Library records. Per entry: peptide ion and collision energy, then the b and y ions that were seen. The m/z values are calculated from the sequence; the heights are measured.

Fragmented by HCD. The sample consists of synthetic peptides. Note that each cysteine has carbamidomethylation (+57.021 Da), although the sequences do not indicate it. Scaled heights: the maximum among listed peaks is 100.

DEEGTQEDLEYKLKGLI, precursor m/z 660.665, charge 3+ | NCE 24
<pre>
132.102 | 7 y1
245.077 | 71 b2
245.186 | 2 y2
374.119 | 21 b3
417.776 | 3 y7++
431.141 | 4 b4
482.297 | 2 y8++
532.189 | 2 b5
538.839 | 5 y9++
596.353 | 5 y10++
660.874 | 65 y11++
724.903 | 21 y12++
775.427 | 17 y13++
803.938 | 100 y14++
834.545 | 4 y7
868.459 | 97 y15++
1191.698 | 2 y10
</pre>

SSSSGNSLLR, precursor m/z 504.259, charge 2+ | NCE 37
<pre>
175.071 | 46 b2
175.119 | 37 y1
262.103 | 1 b3
288.203 | 19 y2
401.287 | 15 y3
488.319 | 32 y4
602.362 | 36 y5
659.383 | 87 y6
746.416 | 88 y7
833.448 | 100 y8
920.480 | 7 y9
</pre>

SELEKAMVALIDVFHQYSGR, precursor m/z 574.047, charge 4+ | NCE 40
<pre>
175.119 | 28 y1
217.082 | 63 b2
232.140 | 9 y2
319.172 | 15 y3
330.166 | 14 b3
374.180 | 81 y6++
447.714 | 40 y7++
459.209 | 16 b4
482.236 | 61 y4
497.249 | 28 y8++
554.762 | 48 y9++
587.304 | 12 b5
610.294 | 92 y5
611.304 | 65 y10++
658.341 | 48 b6
667.846 | 17 y11++
703.365 | 19 y12++
747.353 | 100 y6
752.899 | 8 y13++
789.381 | 30 b7
888.450 | 13 b8
894.422 | 72 y7
959.487 | 17 b9
993.490 | 25 y8
1108.517 | 61 y9
1221.601 | 20 y10
</pre>

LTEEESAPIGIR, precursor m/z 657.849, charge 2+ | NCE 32
<pre>
175.119 | 12 y1
215.139 | 25 b2
288.203 | 2 y2
344.182 | 5 b3
345.224 | 19 y3
458.309 | 3 y4
473.224 | 6 b4
555.361 | 100 y5
602.267 | 1 b5
626.398 | 35 y6
713.430 | 82 y7
842.473 | 58 y8
971.516 | 53 y9
1100.558 | 45 y10
1201.606 | 12 y11
</pre>

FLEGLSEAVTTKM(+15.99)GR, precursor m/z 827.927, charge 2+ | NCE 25
<pre>
175.119 | 4 y1
232.140 | 9 y2
261.160 | 31 b2
379.176 | 12 y3
390.202 | 15 b3
447.224 | 19 b4
504.761 | 4 y9++
507.271 | 10 y4
548.277 | 14 y10++
560.308 | 21 b5
604.819 | 14 y11++
608.318 | 17 y5
633.330 | 60 y12++
647.340 | 8 b6
697.851 | 99 y13++
709.366 | 54 y6
754.393 | 15 y14++
776.383 | 6 b7
808.435 | 35 y7
847.420 | 17 b8
879.472 | 47 y8
946.488 | 10 b9
1008.514 | 32 y9
1095.546 | 100 y10
1208.630 | 10 y11
1265.652 | 24 y12
1394.694 | 19 y13
</pre>